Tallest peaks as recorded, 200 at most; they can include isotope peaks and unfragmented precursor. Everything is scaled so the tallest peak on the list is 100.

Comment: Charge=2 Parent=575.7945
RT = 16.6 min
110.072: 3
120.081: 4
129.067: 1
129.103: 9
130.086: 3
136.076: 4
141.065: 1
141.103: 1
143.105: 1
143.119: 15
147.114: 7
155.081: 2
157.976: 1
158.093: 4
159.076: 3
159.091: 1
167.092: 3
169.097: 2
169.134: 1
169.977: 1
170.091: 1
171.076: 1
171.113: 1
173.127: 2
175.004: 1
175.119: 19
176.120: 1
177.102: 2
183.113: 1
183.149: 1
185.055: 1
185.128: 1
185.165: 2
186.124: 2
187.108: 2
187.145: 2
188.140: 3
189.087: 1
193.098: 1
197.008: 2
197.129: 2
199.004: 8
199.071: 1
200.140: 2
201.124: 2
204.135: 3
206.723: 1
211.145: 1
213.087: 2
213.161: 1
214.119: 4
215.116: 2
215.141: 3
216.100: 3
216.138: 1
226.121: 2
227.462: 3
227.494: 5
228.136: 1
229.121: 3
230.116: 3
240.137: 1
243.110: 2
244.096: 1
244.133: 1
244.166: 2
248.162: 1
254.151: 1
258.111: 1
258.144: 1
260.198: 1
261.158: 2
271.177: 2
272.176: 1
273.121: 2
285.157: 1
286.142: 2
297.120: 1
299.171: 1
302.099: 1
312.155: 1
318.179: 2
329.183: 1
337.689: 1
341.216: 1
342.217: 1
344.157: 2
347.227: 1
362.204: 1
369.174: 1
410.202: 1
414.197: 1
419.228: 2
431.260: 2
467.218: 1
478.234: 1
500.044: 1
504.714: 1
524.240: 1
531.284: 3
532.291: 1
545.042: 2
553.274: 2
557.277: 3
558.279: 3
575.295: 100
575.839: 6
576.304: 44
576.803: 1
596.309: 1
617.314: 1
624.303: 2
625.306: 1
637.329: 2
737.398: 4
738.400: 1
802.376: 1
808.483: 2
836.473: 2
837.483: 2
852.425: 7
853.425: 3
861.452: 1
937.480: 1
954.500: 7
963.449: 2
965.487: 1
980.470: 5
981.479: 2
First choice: [Carbamidomethyl]-LQDLANTYR, probability 0.90
Mods: carbamidomethylation on the N-terminus | Elemental formula: C49H79N15O17 | Monoisotopic mass: 1149.5778 Da | Mass error: -2.9 ppm | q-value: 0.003 | Neutral mass: 1149.574 Da | Residues the ladder does not order: N6-Y8
Fragment ions: [(175.119, "y1"), (143.119, "a1"), (852.425, "y7"), (980.470, "y8"), (136.076, "Y immonium"), (737.398, "y6"), (158.093, "y1-NH3"), (853.425, "y7 iso1"), (271.177, "a2"), (981.479, "y8 iso1"), (963.449, "y8-NH3"), (624.303, "y5"), (553.274, "y4"), (299.171, "b2"), (171.113, "b1"), (625.306, "y5 iso1"), (738.400, "y6 iso1"), (414.197, "b3")]

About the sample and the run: Protein digestion was performed with trypsin. Peptides were fragmented with HCD and the spectra were recorded on Q Exactive HF.